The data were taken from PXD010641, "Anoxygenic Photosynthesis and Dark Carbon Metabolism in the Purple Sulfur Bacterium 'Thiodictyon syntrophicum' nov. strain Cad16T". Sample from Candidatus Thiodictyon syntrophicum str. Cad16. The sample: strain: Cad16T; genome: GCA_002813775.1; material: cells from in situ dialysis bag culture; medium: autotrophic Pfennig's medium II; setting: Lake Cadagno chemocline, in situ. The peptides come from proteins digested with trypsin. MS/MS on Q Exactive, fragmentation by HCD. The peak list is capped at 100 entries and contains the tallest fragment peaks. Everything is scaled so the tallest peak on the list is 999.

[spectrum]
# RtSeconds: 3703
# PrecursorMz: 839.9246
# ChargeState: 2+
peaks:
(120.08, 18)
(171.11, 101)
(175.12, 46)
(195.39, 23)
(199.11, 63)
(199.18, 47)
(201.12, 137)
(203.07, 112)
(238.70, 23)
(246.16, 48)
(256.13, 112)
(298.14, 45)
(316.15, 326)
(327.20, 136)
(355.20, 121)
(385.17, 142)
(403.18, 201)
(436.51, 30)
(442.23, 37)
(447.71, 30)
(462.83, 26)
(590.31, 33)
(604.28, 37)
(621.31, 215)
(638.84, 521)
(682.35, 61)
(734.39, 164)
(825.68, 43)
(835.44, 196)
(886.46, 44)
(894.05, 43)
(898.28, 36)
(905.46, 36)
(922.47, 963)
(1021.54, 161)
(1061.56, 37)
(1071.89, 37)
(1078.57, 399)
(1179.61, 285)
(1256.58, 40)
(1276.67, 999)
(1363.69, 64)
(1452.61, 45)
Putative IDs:
1. SDLSPTGVSTINNFAR - high, 99%
PTMs: none
Chemical formula: C71H115N21O26
Intensity explained: 89%
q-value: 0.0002
From protein: OmpA-like domain-containing protein (THSYN_05430, A0A2K8U4C5)
Organism: Candidatus Thiodictyon
Observed mass: 1677.835 Da
Stretches of unproven order: S1-D2, N12-F14
Peak assignments: y(1) (175.12) | y(2) (246.16) | y(5) (621.31) | y(6) (734.39) | y(7) (835.44) | y(8) (922.47) | y(9) (1021.54) | y(10) (1078.57) | y(11) (1179.61) | y(11)++ (590.31) | y(12) (1276.67) | y(12)++ (638.84) | y(13) (1363.69) | y(13)++ (682.35) | b(2) (203.07) | b(3) (316.15) | b(4) (403.18) | y(5)-NH3 (604.28) | b(3)-H2O (298.14) | b(4)-H2O (385.17) | int. PT-CO (171.11) | int. PT (199.11) | int. LS (201.12) | int. PTG (256.13) | int. PTGV (355.20) | int. PTGVS (442.23) | immonium F (120.08)